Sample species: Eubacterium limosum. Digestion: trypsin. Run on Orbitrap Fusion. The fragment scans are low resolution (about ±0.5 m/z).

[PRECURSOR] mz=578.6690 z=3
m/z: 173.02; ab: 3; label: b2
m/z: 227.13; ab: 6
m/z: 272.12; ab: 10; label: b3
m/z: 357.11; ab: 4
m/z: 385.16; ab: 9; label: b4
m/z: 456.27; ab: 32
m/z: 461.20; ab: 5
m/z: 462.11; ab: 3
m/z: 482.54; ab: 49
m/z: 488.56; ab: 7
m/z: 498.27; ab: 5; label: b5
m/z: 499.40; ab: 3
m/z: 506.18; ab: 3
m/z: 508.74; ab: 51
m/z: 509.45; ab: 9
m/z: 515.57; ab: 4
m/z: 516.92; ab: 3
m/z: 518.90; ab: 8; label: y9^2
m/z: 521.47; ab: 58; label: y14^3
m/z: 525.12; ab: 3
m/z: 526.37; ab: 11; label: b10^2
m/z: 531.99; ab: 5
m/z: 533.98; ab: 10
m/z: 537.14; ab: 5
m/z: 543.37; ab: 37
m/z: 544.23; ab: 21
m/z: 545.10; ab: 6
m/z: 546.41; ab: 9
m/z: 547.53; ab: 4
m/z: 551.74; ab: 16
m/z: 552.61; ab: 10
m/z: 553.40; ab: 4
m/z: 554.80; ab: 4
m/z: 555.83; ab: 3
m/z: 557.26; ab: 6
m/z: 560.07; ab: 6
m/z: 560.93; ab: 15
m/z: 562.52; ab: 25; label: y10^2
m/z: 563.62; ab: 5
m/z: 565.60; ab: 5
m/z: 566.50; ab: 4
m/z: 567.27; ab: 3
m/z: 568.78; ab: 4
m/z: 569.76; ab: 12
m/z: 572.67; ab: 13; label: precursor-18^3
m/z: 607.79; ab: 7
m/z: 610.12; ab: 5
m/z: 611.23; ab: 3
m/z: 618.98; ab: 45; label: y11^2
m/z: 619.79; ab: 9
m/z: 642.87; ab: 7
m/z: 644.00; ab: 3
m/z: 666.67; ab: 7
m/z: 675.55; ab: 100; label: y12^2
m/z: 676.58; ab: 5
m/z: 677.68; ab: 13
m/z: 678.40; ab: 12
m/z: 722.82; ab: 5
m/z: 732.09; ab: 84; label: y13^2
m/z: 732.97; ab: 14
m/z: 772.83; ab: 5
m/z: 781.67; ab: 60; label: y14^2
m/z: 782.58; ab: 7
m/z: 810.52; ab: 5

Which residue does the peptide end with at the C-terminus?
Lysine (K).

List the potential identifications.
TAVIIISDHTRPVPSK
Probability correct: 99%
Other contenders: none in contention

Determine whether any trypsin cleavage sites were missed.
No site was missed.

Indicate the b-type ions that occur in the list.
b2, b3, b4, b5 and b10.

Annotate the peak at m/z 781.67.
That's y14^2 at m/z 781.67, in other words the last 14 residues (VIIISDHTRPVPSK), charge 2+.

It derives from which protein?
Lactate racemization operon protein LarA (B2M23_08290, A0AAC9QTJ0), residues 64 to 79 (other genes whose proteins hold it: 2).